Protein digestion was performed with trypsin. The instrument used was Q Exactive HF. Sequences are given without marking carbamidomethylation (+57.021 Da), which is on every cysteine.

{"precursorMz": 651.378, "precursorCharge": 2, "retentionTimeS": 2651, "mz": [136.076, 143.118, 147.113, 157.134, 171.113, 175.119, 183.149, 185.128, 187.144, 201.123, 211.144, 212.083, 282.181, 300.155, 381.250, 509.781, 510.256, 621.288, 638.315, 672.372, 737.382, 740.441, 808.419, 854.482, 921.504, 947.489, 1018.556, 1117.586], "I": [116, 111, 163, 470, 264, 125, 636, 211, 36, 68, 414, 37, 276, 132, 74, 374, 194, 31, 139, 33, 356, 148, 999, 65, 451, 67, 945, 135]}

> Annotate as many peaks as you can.
ion	m/z
Y immonium	136.076
a2	143.118
y1	147.113
internal-LA-CO	157.134
b2	171.113
internal-LP-CO	183.149
internal-LA	185.128
internal-LP	211.144
internal-PLA	282.181
b4	381.250
y9²⁺	509.781
y4	510.256
y5-NH3	621.288
y5	638.315
internal-PLAVQY	672.372
y6	737.382
y7	808.419
y8	921.504
y9	1018.556

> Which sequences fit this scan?
IGLPLAVQYAEK, probability 0.99

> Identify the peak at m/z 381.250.
The ion b4 accounts for m/z 381.250: the first 4 residues (IGLP), charge 1+.

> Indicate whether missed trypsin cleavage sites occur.
No site was missed.

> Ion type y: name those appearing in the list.
y1, y4, y5, y6, y7, y8 and y9.